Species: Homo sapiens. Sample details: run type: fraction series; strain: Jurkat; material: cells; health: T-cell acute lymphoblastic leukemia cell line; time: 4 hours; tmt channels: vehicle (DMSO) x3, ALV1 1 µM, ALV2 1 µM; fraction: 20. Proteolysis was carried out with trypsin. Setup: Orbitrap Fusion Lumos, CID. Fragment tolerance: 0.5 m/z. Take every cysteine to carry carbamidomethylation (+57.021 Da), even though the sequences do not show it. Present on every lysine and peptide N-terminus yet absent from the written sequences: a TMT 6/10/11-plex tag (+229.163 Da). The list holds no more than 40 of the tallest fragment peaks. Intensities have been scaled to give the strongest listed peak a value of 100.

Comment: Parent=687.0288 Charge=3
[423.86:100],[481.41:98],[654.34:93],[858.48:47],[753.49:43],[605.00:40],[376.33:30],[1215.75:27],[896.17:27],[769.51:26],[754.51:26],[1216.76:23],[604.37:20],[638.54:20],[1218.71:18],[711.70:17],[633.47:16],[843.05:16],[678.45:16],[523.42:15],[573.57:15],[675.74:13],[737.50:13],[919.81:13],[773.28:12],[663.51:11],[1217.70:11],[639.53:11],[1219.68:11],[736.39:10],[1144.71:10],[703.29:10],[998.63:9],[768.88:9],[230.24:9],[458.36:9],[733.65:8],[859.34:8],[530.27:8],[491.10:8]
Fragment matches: y(1) +K = 376.33, y(2) +F = 523.42, y(3) +D = 638.54, y(4) +D = 753.49, y(11) 2+ = 733.65, b(7) 2+ = 491.10, b(9) 2+ +IN = 604.37, b(10) 2+ +V = 654.34, b(11) 2+ +D = 711.70, b(12) 2+ +D = 768.88, y(4)-NH3 = 736.39, y(4) iso1 = 754.51
Sequences that fit:
* HINMDGT[-18.0106]INVDDFK - 0.60
* HINMD[-18.0106]GTINVDDFK - 0.20
Neutral mass: 2058.065 Da